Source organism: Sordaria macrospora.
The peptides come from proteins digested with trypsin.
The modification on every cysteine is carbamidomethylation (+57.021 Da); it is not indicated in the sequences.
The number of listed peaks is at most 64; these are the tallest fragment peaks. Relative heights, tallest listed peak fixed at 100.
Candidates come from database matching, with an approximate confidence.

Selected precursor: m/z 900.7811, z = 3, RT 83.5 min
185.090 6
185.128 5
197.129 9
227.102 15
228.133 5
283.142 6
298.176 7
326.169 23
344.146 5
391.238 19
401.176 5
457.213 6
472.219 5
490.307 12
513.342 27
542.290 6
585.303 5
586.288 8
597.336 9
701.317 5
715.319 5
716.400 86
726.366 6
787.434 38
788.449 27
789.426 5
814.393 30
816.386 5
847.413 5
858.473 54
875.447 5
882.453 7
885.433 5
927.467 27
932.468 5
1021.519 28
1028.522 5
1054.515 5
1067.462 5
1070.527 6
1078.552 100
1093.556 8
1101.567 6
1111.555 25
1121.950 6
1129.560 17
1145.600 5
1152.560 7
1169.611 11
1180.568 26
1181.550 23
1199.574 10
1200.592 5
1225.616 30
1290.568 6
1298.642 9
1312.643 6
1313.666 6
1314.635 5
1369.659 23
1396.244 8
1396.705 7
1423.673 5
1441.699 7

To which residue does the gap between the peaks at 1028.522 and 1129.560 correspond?
The gap comes to 101.038. The residue that fits is threonine (T), residue mass 101.048.

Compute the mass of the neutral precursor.
Using (m/z − 1.00728) × 3, the mass is 2699.321 Da.

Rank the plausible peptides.
LDNKDEVLTTMAGSFGYAAPEVMLK (99%)

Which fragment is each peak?
391.238 (y3), 490.307 (y4), 716.400 (y6), 787.434 (y7), 858.473 (y8), 1021.519 (y9), 1078.552 (y10), 1225.616 (y11), 1312.643 (y12), 1369.659 (y13), 586.288 (b5), 715.319 (b6), 814.393 (b7), 927.467 (b8), 1028.522 (b9), 1129.560 (b10), 1423.673 (y14-NH3), 1111.555 (b10-H2O), 1313.666 (b12-H2O), 1314.635 (b12-NH3), 1101.567 (a10), 227.102 (internal-PE), 326.169 (internal-PEV), 344.146 (internal-DEV)

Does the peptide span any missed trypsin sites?
n = 1; after K4.

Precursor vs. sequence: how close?
The deviation from the calculated m/z of 900.7802 is +1.0 ppm.

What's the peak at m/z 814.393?
Peak at m/z 814.393, assigned b7: the first 7 residues (LDNKDEV), charge 1+.

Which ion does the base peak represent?
The signal at m/z 1078.552 is annotated y10: the last 10 residues (GYAAPEVMLK), charge 1+.